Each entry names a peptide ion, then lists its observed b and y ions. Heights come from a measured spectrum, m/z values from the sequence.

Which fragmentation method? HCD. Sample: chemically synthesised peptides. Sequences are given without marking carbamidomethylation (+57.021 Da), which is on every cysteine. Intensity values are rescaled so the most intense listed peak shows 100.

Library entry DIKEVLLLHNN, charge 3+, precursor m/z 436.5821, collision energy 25
m/z: 585.324 | abundance: 100 | label: b_5
m/z: 610.331 | abundance: 84 | label: y_5
m/z: 497.247 | abundance: 79 | label: y_4
m/z: 698.408 | abundance: 49 | label: b_6
m/z: 384.163 | abundance: 30 | label: y_3
m/z: 486.256 | abundance: 20 | label: b_4
m/z: 305.669 | abundance: 19 | label: y_5^2
m/z: 357.213 | abundance: 18 | label: b_3
m/z: 540.314 | abundance: 13 | label: y_9^2
m/z: 723.415 | abundance: 7 | label: y_6
m/z: 247.104 | abundance: 6 | label: y_2
m/z: 133.061 | abundance: 5 | label: y_1
m/z: 229.118 | abundance: 5 | label: b_2
m/z: 362.211 | abundance: 5 | label: y_6^2
m/z: 588.343 | abundance: 5 | label: b_10^2
m/z: 811.492 | abundance: 4 | label: b_7
m/z: 349.708 | abundance: 3 | label: b_6^2
m/z: 249.127 | abundance: 2 | label: y_4^2
m/z: 293.166 | abundance: 1 | label: b_5^2

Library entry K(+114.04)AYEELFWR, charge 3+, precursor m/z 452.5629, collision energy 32
m/z: 508.267 | abundance: 100 | label: y_3
m/z: 361.198 | abundance: 48 | label: y_2
m/z: 621.351 | abundance: 32 | label: y_4
m/z: 735.331 | abundance: 30 | label: b_5
m/z: 175.119 | abundance: 21 | label: y_1
m/z: 477.246 | abundance: 20 | label: b_3
m/z: 750.393 | abundance: 17 | label: y_5
m/z: 606.288 | abundance: 16 | label: b_4
m/z: 314.182 | abundance: 12 | label: b_2
m/z: 254.637 | abundance: 8 | label: y_3^2
m/z: 879.436 | abundance: 8 | label: y_6
m/z: 848.415 | abundance: 5 | label: b_6
m/z: 311.179 | abundance: 1 | label: y_4^2

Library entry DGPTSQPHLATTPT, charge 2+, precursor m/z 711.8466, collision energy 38
m/z: 217.118 | abundance: 100 | label: y_2
m/z: 603.335 | abundance: 6 | label: y_6
m/z: 933.442 | abundance: 6 | label: b_9
m/z: 318.166 | abundance: 5 | label: y_3
m/z: 820.358 | abundance: 4 | label: b_8
m/z: 1004.480 | abundance: 4 | label: b_10
m/z: 371.156 | abundance: 3 | label: b_4
m/z: 837.446 | abundance: 3 | label: y_8
m/z: 270.108 | abundance: 2 | label: b_3
m/z: 1105.527 | abundance: 2 | label: b_11
m/z: 586.247 | abundance: 1 | label: b_6
m/z: 740.394 | abundance: 1 | label: y_7

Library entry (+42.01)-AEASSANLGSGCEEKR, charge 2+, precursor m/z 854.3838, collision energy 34
m/z: 922.405 | abundance: 100 | label: y_8
m/z: 314.135 | abundance: 83 | label: b_3
m/z: 243.098 | abundance: 71 | label: b_2
m/z: 1149.532 | abundance: 45 | label: y_10
m/z: 1035.489 | abundance: 35 | label: y_9
m/z: 401.167 | abundance: 31 | label: b_4
m/z: 1307.601 | abundance: 30 | label: y_12
m/z: 1394.633 | abundance: 27 | label: y_13
m/z: 865.383 | abundance: 25 | label: y_7
m/z: 175.119 | abundance: 24 | label: y_1
m/z: 1220.569 | abundance: 23 | label: y_11
m/z: 778.351 | abundance: 19 | label: y_6
m/z: 303.214 | abundance: 17 | label: y_2
m/z: 786.363 | abundance: 14 | label: b_8
m/z: 654.304 | abundance: 9 | label: y_12^2
m/z: 432.257 | abundance: 8 | label: y_3
m/z: 697.820 | abundance: 8 | label: y_13^2
m/z: 733.339 | abundance: 8 | label: y_14^2
m/z: 575.269 | abundance: 6 | label: y_10^2
m/z: 1465.670 | abundance: 6 | label: y_14
m/z: 518.248 | abundance: 5 | label: y_9^2
m/z: 561.299 | abundance: 5 | label: y_4
m/z: 610.788 | abundance: 5 | label: y_11^2
m/z: 673.279 | abundance: 5 | label: b_7
m/z: 721.330 | abundance: 5 | label: y_5
m/z: 488.199 | abundance: 3 | label: b_5

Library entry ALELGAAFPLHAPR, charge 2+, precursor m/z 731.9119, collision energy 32
m/z: 1036.569 | abundance: 100 | label: y_10
m/z: 690.405 | abundance: 80 | label: y_6
m/z: 908.510 | abundance: 50 | label: y_8
m/z: 837.473 | abundance: 47 | label: y_7
m/z: 185.128 | abundance: 42 | label: b_2
m/z: 314.171 | abundance: 38 | label: b_3
m/z: 1149.653 | abundance: 29 | label: y_11
m/z: 979.547 | abundance: 26 | label: y_9
m/z: 343.209 | abundance: 16 | label: y_3
m/z: 575.330 | abundance: 14 | label: y_11^2
m/z: 272.172 | abundance: 13 | label: y_2
m/z: 1278.695 | abundance: 13 | label: y_12
m/z: 480.268 | abundance: 10 | label: y_4
m/z: 518.788 | abundance: 8 | label: y_10^2
m/z: 419.240 | abundance: 7 | label: y_7^2
m/z: 555.314 | abundance: 7 | label: b_6
m/z: 626.351 | abundance: 6 | label: b_7
m/z: 639.851 | abundance: 6 | label: y_12^2
m/z: 484.277 | abundance: 4 | label: b_5
m/z: 593.352 | abundance: 4 | label: y_5
m/z: 427.255 | abundance: 3 | label: b_4
m/z: 454.759 | abundance: 3 | label: y_8^2
m/z: 490.277 | abundance: 3 | label: y_9^2
m/z: 1120.615 | abundance: 3 | label: b_11
m/z: 175.119 | abundance: 2 | label: y_1
m/z: 773.419 | abundance: 2 | label: b_8
m/z: 1191.652 | abundance: 2 | label: b_12
m/z: 696.393 | abundance: 1 | label: y_13^2

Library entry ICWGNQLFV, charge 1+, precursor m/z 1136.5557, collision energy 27
m/z: 872.408 | abundance: 100 | label: b_7
m/z: 759.324 | abundance: 98 | label: b_6
m/z: 863.441 | abundance: 41 | label: y_7
m/z: 1019.477 | abundance: 41 | label: b_8
m/z: 631.266 | abundance: 19 | label: b_5
m/z: 274.122 | abundance: 17 | label: b_2

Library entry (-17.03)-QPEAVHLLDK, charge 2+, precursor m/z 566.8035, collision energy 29
m/z: 147.113 | abundance: 100 | label: y_1
m/z: 625.367 | abundance: 98 | label: y_5
m/z: 262.140 | abundance: 75 | label: y_2
m/z: 338.135 | abundance: 60 | label: b_3
m/z: 986.494 | abundance: 60 | label: b_9
m/z: 409.172 | abundance: 59 | label: b_4
m/z: 645.299 | abundance: 51 | label: b_6
m/z: 488.308 | abundance: 45 | label: y_4
m/z: 375.224 | abundance: 43 | label: y_3
m/z: 758.383 | abundance: 42 | label: b_7
m/z: 724.435 | abundance: 40 | label: y_6
m/z: 871.467 | abundance: 40 | label: b_8
m/z: 209.092 | abundance: 32 | label: b_2
m/z: 508.240 | abundance: 18 | label: b_5
m/z: 398.240 | abundance: 14 | label: y_7^2
m/z: 462.761 | abundance: 14 | label: y_8^2
m/z: 795.472 | abundance: 14 | label: y_7
m/z: 924.515 | abundance: 13 | label: y_8
m/z: 511.287 | abundance: 7 | label: y_9^2